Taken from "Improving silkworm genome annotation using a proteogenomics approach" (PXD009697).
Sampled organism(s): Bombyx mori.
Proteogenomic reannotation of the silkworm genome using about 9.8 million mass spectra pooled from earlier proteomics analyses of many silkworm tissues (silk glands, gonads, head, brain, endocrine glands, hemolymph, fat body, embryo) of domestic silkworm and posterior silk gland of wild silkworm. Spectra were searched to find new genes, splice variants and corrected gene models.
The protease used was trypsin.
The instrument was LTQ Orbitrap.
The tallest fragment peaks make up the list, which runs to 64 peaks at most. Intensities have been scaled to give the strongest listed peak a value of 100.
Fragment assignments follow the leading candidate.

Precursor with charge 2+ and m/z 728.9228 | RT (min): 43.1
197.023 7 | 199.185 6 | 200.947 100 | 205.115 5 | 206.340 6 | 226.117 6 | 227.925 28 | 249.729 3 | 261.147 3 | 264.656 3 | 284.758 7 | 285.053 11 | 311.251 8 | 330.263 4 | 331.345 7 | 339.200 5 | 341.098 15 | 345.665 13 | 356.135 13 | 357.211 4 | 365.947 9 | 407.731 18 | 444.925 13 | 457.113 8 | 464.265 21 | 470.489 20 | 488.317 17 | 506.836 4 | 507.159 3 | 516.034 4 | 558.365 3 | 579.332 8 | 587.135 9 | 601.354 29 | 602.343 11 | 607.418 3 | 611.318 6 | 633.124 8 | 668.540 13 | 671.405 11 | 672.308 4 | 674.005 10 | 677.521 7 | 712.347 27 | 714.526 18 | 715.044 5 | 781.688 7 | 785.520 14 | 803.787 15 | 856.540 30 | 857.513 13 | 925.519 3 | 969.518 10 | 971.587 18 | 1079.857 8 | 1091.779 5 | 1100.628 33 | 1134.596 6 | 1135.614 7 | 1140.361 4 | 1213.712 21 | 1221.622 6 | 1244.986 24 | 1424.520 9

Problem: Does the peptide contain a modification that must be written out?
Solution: No, nothing to report.

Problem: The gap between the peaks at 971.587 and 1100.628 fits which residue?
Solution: With a residue mass of 129.043, glutamate (E) matches the gap of 129.041.

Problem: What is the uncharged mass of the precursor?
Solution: Using (m/z − 1.00728) × 2, the mass is 1455.831 Da.

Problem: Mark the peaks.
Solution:
488.317  y(4)
785.520  y(7) +ALL
971.587  y(9) +DA
1100.628  y(10) +E
1213.712  y(11) +I
671.405  y(12)²⁺ +K
357.211  b(3) +DKI
672.308  b(6) +EDA
969.518  b(9) +ALL
226.117  b(2)-H2O
339.200  b(3)-H2O

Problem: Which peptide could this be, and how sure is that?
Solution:
1) DKIEDAALLSLIR [99%]

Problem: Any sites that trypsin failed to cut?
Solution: Number missed: 1, directly after K2.